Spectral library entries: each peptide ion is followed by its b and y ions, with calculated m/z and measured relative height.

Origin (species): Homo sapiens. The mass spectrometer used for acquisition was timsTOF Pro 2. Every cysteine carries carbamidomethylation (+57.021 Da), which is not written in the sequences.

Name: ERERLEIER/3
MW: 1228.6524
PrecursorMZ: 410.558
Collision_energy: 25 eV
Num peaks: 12
286.151 52 b2
304.162 24 y2
342.693 52 b5 2+
407.214 57 b6 2+
408.240 33 y6 2+
417.246 64 y3
463.756 100 b7 2+
472.762 50 y7 2+
528.278 49 b8 2+
546.288 44 y4
550.812 22 y8 2+
659.372 46 y5

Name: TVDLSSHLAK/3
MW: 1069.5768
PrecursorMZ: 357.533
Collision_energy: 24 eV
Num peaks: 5
555.325 85 y5
642.357 41 y6
755.441 50 y7
853.441 100 b8
870.468 39 y8

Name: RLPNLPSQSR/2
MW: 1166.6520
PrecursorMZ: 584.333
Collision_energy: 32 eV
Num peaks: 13
262.151 10 y2
270.192 22 b2
477.242 42 y4
481.288 22 b4
574.294 48 y5
594.372 60 b5
687.378 26 y6
778.457 24 b7
801.421 24 y7
898.474 100 y8
906.516 42 b8
993.548 9 b9
1011.558 56 y9

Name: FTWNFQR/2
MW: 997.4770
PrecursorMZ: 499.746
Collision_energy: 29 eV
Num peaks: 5
450.246 72 y3
549.246 33 b4
564.289 64 y4
750.368 100 y5
851.416 11 y6

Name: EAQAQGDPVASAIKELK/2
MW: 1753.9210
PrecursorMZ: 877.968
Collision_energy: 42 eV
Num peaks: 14
260.197 39 y2
329.146 80 b3
389.239 60 y3
400.183 85 b4
517.334 15 y4
528.241 100 b5
585.263 15 b6
630.419 13 y5
700.290 39 b7
1055.646 69 y10
1227.694 52 y12
1355.753 27 y13
1426.790 27 y14
1608.823 31 b16

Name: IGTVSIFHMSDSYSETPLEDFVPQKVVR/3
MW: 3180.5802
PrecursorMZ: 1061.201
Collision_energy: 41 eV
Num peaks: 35
363.735 42 y6 2+
373.256 74 y3
413.269 54 y7 2+
458.261 54 b5
486.803 26 y8 2+
501.351 61 y4
544.317 54 y9 2+
571.345 40 b6
608.838 66 y10 2+
629.409 60 y5
713.906 100 y12 2+
726.462 25 y6
764.430 53 y13 2+
855.472 26 b8
878.398 15 b16 2+
953.999 34 y16 2+
972.599 11 y8
983.467 25 b18 2+
997.515 82 y17 2+
1055.029 11 y18 2+
1073.545 66 b10
1087.626 33 y9
1098.545 26 y19 2+
1164.065 82 y20 2+
1179.036 28 b21 2+
1188.572 38 b11
1228.570 73 b22 2+
1232.594 58 y21 2+
1306.129 28 y22 2+
1329.753 11 y11
1406.187 12 y24 2+
1426.805 62 y12
1455.721 60 y25 2+
1525.699 37 b14
1654.742 47 b15

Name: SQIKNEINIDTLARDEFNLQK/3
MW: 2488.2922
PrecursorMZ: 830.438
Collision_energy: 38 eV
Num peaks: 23
275.171 20 y2
329.182 34 b3
388.255 30 y3
457.277 35 b4
464.248 51 b8 2+
525.272 59 y8 2+
571.320 29 b5
667.857 38 y11 2+
700.362 100 b6
725.370 16 y12 2+
798.939 52 b14 2+
813.446 14 b7
838.934 12 y14 2+
927.489 50 b8
959.997 34 y16 2+
1017.019 77 y17 2+
1081.066 13 y18 2+
1108.071 70 b19 2+
1120.575 53 y9
1137.608 26 y19 2+
1155.600 14 b10
1172.101 36 b20 2+
1334.706 12 y11

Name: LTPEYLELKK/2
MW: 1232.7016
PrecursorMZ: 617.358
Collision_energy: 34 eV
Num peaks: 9
388.292 100 y3
517.334 30 y4
604.298 12 b5
630.419 65 y5
717.382 77 b6
793.482 76 y6
922.524 49 y7
1019.577 45 y8
1120.625 11 y9

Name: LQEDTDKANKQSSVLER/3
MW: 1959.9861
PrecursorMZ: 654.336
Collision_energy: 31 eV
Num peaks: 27
242.150 39 b2
304.162 46 y2
371.193 25 b3
409.722 42 y7 2+
417.246 43 y3
473.769 58 y8 2+
486.219 11 b4
516.314 81 y4
530.791 13 y9 2+
566.309 63 y10 2+
587.267 12 b5
603.346 31 y5
630.357 90 y11 2+
636.315 84 b11 2+
687.870 69 y12 2+
690.378 54 y6
723.347 43 b13 2+
738.394 27 y13 2+
795.908 65 y14 2+
818.437 75 y7
860.429 100 y15 2+
901.426 30 b8
924.458 65 y16 2+
946.532 71 y8
1060.575 33 y9
1131.612 22 y10
1143.564 39 b10

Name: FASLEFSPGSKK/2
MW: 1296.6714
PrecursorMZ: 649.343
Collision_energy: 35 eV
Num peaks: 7
306.145 46 b3
516.314 100 y5
548.271 37 b5
603.346 52 y6
750.414 28 y7
879.457 69 y8
1079.573 33 y10

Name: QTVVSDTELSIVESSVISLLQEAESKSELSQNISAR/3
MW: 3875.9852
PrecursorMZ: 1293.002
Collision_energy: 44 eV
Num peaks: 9
329.182 44 b3
428.250 56 b4
515.282 90 b5
616.833 96 y11 2+
1151.616 60 y21 2+
1195.132 44 y22 2+
1238.648 100 y23 2+
1352.704 27 y25 2+
1681.862 90 y31 2+

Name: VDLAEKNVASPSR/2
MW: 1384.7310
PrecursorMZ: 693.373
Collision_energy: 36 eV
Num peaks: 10
359.204 59 y3
399.224 48 b4
517.273 17 y5
528.266 100 b5
616.341 38 y6
730.384 22 y7
858.479 38 y8
869.473 33 b8
987.522 33 y9
1058.559 41 y10

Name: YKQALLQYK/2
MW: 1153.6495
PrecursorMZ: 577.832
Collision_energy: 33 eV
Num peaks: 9
292.166 36 b2
420.224 44 b3
604.345 100 b5
717.429 63 b6
735.440 95 y6
845.488 40 b7
863.499 84 y7
991.594 19 y8
1008.551 43 b8